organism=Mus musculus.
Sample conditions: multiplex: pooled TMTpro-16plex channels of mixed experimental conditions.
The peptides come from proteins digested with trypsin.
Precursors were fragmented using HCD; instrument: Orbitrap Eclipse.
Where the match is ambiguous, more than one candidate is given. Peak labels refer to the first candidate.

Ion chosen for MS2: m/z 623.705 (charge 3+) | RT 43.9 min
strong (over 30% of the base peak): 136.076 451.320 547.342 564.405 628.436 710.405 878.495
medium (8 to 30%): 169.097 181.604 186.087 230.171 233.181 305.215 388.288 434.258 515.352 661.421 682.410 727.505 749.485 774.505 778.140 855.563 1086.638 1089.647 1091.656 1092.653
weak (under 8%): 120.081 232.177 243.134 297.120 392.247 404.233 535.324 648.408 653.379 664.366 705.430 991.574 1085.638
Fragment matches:
- 451.320: y1 +K[TMTpro]
- 564.405: y2 +L
- 749.485: y4 +GQ
- 434.258: b1 +[TMTpro]-E
- 547.342: b2 +L
- 710.405: b3 +Y
- 878.495: b5 +PA
- 991.574: b6 +L
- 653.379: y9-NH3^2
- 682.410: a3
- 169.097: int(PA)
- 186.087: int(GQ)
- 243.134: int(LE)
- 136.076: imm. Y
- 305.215: cleaved tag
Hits:
- [TMTpro]-ELYPALEGQLK[TMTpro]: confident, 99%
PTMs: a TMTpro tag on the N-terminus and a TMTpro tag on K11; Chemical formula: C74[13C]14H143N15[15N]4O24; Monoisotopic mass: 1868.0904 Da; Share of listed intensity explained: 61%; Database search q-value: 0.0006; Organism: Mus musculus; Observed mass: 1868.093 Da; Residues the ladder does not order: P4-A5, G8-Q9